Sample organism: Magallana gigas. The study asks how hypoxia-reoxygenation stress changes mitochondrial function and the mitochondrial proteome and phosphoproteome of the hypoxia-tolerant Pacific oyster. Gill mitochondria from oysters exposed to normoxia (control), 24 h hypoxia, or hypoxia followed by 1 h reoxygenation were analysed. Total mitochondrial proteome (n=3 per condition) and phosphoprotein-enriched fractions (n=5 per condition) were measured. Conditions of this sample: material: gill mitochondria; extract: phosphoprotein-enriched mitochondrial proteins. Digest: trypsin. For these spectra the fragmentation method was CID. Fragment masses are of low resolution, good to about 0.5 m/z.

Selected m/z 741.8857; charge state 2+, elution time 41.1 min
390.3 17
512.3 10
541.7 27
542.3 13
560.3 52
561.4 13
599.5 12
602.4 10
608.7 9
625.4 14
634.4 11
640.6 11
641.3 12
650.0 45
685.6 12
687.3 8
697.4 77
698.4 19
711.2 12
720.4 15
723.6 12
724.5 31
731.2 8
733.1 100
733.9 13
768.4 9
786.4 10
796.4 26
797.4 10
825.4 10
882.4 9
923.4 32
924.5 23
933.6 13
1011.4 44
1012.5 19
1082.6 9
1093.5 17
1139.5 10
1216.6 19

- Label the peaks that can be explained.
  733.1  p-H2O++
697.4  y7+
560.3  y6+
650.0  y13++
1011.4  y10+
923.4  b9+
796.4  y8+
924.5  y9+
1012.5  y10+ 13C
698.4  y7+ 13C
1093.5  b11+
390.3  y4+
561.4  y6+ 13C
685.6  y14++
599.5  y12++
786.4  b8+
797.4  y8+ 13C
768.4  b8-H2O+
1082.6  y11+
687.3  b7+

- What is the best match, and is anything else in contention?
  1) LATDASQVHGISGAR	confident